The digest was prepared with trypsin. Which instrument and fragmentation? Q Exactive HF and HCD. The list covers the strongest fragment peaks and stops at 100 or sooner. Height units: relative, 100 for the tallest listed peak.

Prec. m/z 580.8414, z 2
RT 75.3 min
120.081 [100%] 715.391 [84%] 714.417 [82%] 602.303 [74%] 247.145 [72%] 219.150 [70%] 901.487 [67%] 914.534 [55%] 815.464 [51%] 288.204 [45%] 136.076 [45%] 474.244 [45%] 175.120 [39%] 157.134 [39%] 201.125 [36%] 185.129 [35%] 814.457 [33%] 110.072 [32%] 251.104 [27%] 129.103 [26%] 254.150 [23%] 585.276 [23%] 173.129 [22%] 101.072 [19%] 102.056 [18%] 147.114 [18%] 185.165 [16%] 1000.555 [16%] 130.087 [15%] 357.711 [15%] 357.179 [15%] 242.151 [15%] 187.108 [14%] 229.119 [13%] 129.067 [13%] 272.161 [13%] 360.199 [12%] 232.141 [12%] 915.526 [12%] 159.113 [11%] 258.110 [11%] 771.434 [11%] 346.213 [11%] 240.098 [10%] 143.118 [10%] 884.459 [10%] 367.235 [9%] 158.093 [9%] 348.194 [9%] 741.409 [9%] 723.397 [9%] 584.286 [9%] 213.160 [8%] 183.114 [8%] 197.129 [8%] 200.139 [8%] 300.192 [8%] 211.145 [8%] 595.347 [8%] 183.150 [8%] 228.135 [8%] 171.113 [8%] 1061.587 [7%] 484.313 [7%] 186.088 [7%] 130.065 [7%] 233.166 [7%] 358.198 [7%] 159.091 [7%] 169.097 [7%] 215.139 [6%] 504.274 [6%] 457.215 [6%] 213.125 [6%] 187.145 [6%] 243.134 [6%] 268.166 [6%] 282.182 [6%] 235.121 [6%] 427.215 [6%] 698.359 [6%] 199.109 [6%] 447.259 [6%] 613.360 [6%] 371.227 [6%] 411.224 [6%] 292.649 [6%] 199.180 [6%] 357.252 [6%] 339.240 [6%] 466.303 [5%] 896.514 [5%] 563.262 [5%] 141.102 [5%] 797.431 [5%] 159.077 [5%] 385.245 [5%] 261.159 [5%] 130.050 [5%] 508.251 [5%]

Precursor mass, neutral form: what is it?
1159.668 Da; that is (m/z − 1.00728) times 2.

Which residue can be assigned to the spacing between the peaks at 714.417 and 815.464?
Observed 101.047, residue mass 101.048, matched to threonine (T).

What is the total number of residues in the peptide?
Length: 10 residues.

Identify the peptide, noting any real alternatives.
{"VFVTPLTDLR": "99%"}

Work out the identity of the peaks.
- imm F, 120.081
- y6, 714.417
- b2, 247.145
- a2, 219.150
- y8, 914.534
- y7, 815.464
- y2, 288.204
- y1, 175.120
- y6(2+), 357.711
- b3, 346.213
- y1-17, 158.093
- internal FVT, 348.194
- y4, 504.274
- b4, 447.259
- y8-18, 896.514

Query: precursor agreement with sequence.
m/z (calc) = 580.8373; error = +7.0 ppm.

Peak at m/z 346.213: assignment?
At m/z 346.213: b3, corresponding to the first 3 residues (VFV), charge 1+.

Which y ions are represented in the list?
y1, y2, y4, y6, y7 and y8.